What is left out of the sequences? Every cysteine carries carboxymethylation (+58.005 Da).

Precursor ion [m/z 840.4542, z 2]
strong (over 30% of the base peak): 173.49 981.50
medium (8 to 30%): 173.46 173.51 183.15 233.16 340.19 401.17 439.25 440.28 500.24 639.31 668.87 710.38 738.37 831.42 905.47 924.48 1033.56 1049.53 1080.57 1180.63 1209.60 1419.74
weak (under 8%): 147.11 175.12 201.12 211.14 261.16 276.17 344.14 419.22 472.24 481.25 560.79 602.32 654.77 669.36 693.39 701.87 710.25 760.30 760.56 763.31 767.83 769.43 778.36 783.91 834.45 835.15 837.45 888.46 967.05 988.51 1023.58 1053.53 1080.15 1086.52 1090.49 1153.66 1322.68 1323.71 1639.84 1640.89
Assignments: 147.11 -> y1 | 419.22 -> y4 | 639.31 -> y6 | 738.37 -> y7 | 837.45 -> y8 | 924.48 -> y9 | 981.50 -> y10 | 1080.57 -> y11 | 1209.60 -> y12 | 1322.68 -> y13 | 1419.74 -> y14 | 710.38 -> y14²⁺ | 783.91 -> y15²⁺ | 261.16 -> b2 | 701.87 -> y14-NH3²⁺ | 1023.58 -> b10-H2O | 233.16 -> a2 | 340.19 -> internal PLE | 439.25 -> internal PLEV
Leading candidate: IFPLEVGSVVGYSGQK
How sure: high, 99%
PTMs: none | Theoretical neutral mass: 1678.8930 Da | Matched intensity: 37% | Backbone bonds with an ion: 12 of 15 | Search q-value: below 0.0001 | Measured neutral mass: 1678.894 Da

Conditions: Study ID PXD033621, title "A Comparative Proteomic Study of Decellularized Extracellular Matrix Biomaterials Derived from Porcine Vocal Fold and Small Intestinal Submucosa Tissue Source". Species sampled: Sus scrofa. Experimental condition: material: vocal fold; treatment: decellularized. Enzymatic digestion was performed using trypsin. Instrument = Orbitrap Fusion.